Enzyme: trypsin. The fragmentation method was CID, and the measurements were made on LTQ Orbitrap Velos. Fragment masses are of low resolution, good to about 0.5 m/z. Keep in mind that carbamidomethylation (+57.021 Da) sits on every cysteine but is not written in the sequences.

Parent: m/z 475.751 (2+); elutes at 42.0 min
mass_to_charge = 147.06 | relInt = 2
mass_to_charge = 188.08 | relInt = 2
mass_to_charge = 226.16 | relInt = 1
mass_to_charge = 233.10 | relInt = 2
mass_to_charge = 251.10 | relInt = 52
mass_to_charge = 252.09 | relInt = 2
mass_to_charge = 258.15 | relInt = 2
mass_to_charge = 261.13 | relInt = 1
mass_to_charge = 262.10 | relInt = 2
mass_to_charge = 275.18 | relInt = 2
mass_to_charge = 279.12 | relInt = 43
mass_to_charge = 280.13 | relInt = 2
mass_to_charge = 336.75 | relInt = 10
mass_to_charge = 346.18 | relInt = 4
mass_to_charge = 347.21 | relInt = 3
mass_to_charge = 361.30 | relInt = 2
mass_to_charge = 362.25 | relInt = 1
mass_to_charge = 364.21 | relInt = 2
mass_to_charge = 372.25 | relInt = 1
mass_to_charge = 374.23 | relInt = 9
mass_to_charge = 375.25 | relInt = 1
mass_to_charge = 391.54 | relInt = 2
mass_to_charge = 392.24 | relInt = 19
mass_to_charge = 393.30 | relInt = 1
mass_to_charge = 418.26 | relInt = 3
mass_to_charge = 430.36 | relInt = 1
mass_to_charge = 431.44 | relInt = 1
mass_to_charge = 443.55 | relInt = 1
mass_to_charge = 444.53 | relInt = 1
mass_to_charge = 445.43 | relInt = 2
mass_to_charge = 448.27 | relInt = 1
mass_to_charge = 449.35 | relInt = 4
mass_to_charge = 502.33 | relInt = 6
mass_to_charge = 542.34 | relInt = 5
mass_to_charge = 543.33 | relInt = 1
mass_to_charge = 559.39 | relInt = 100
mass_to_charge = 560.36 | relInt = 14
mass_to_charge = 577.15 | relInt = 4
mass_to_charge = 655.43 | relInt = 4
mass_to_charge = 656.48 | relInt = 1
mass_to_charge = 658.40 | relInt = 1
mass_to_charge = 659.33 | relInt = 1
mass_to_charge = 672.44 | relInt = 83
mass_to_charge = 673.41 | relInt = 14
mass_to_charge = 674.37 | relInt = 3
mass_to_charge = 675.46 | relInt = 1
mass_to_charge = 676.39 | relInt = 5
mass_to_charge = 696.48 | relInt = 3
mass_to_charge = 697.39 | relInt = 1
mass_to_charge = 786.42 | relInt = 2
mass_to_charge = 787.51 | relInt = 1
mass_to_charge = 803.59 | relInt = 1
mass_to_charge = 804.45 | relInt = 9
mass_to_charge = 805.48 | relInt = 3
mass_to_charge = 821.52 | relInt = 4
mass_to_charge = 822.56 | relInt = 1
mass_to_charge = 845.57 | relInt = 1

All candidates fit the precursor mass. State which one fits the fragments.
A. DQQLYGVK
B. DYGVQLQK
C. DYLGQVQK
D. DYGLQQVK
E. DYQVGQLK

Candidate C, DYLGQVQK.

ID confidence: 99%
Assigned peaks:
- y_5, 559.39
- y_6, 672.44
- a_2, 251.10
- b_2, 279.12
- b_3, 392.24
- y_5 isotope, 560.36
- y_6 isotope, 673.41
- y_6++, 336.75
- b_7, 804.45
- y_3 or b_3-H2O, 374.23
- y_4, 502.33
- y_5-NH3, 542.34
- b_6, 676.39
- y_6-NH3, 655.43
- b_4, 449.35
- b_5, 577.15
- b_7 isotope, 805.48
- y_7++, 418.26
- y_1, 147.06
- y_2, 275.18
- b_3 isotope, 393.30
- y_6-NH3 isotope, 656.48
- y_5-NH3 isotope, 543.33